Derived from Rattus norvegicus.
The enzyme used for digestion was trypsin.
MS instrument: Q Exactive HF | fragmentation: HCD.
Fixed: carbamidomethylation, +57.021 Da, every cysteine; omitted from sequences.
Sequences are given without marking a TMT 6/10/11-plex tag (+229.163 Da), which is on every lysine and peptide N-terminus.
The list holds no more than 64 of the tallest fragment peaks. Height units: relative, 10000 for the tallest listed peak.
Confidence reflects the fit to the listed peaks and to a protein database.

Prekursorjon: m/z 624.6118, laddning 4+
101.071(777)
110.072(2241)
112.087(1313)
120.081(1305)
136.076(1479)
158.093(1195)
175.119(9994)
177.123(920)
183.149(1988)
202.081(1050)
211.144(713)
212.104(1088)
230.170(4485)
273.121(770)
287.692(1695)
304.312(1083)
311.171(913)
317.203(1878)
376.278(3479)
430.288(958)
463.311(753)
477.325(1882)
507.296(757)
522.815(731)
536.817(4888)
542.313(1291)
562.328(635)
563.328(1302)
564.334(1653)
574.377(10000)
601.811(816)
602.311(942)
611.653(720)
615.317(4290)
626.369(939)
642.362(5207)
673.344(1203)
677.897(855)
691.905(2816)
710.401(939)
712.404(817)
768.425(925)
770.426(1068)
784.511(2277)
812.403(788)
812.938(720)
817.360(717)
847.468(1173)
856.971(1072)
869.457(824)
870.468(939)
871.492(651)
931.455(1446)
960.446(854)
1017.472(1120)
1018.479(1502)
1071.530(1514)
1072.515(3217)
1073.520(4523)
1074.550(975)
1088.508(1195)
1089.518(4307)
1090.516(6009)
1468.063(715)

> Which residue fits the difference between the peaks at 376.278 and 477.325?
The gap is 101.047, which matches threonine (T), residue mass 101.048.

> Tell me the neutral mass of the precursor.
M = (m/z − 1.00728) × 4 = 2494.418 Da.

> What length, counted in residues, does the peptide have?
Residue count: 16.

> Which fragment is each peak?
376.278 (y1 +K), 477.325 (y2 +T), 574.377 (y3 +P), 287.692 (y3^2), 784.511 (y5 +PI), 712.404 (y11^2), 536.817 (b5^2), 642.362 (b7^2 +PN), 691.905 (b8^2 +V), 812.938 (b10^2 +QN), 847.468 (b11-H2O^2), 311.171 (internal VPN), 507.296 (internal PVPNV), 101.071 (Q immonium), 230.170 (cleaved tag)

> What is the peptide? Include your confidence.
1) KECPVPNVQNSPIPTK, probability 99%

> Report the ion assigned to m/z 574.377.
m/z 574.377 = y3; the last 3 residues (PTK), charge 1+.

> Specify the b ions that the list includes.
b5, b7, b8 and b10.